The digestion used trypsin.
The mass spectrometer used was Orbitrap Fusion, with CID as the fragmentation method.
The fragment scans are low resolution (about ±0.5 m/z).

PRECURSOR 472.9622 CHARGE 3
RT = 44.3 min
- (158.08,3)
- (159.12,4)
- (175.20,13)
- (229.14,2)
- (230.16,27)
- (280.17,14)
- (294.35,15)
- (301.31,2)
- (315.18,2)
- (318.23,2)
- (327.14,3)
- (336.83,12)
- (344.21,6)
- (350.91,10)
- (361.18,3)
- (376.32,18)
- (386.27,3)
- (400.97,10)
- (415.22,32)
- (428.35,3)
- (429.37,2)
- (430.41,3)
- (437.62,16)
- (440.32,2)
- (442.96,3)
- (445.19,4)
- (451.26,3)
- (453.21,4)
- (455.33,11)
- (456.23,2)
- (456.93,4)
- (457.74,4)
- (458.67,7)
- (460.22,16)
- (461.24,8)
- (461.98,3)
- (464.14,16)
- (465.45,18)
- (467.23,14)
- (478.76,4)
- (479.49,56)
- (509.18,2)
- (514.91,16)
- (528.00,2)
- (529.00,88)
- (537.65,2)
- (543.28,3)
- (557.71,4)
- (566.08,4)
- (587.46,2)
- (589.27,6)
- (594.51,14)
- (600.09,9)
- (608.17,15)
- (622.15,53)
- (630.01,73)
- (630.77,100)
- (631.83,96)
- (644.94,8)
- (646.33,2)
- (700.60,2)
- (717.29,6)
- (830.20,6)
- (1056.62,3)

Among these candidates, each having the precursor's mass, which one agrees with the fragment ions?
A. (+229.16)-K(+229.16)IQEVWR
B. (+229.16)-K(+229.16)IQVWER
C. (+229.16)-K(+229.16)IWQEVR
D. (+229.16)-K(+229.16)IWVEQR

Candidate A: (+229.16)-K(+229.16)IQEVWR. Matching b and y ions: 16 for A, 12 for B, 8 for C and 9 for D.

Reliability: 0.99
Annotation: 529.00 is b5(2+), 479.49 is b4(2+), 622.15 is b6(2+), 460.22 is y3, 294.35 is b1(2+), 467.23 is p-H2O(3+), 175.20 is y1, 350.91 is b2(2+) or y5-NH3(2+), 344.21 is y2-NH3, 717.29 is y5, 589.27 is y4, 159.12 is immonium W, 158.08 is y1-NH3, 1056.62 is b5, 361.18 is y2, 700.60 is b2, 587.46 is b1